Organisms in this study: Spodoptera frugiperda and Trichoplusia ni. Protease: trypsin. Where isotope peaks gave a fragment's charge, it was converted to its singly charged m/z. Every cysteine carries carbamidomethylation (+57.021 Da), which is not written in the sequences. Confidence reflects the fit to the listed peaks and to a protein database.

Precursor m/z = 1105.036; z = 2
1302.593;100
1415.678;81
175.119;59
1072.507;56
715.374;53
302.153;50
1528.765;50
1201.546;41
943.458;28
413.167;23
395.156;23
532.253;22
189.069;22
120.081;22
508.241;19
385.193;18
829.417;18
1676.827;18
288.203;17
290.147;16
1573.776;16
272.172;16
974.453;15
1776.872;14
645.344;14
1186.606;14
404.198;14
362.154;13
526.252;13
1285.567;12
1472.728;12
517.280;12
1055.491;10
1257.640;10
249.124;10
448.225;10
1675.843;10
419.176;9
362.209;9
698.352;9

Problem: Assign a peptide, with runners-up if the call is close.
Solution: MGLMTFLLTEENNPTNLDR (prob. 99%)

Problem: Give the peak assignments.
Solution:
y1 175.119
y2 290.147
y6 715.374
y7 829.417
y8 943.458
y9 1072.507
y10 1201.546
y11 1302.593
y12 1415.678
y13 1528.765
y14 1675.843
y15 1776.872
b2 189.069
b3 302.153
y6-17 698.352
y11-17 1285.567
int TF 249.124
int TFL 362.209
imm. F 120.081

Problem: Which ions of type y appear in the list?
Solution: y1, y2, y6, y7, y8, y9, y10, y11, y12, y13, y14 and y15.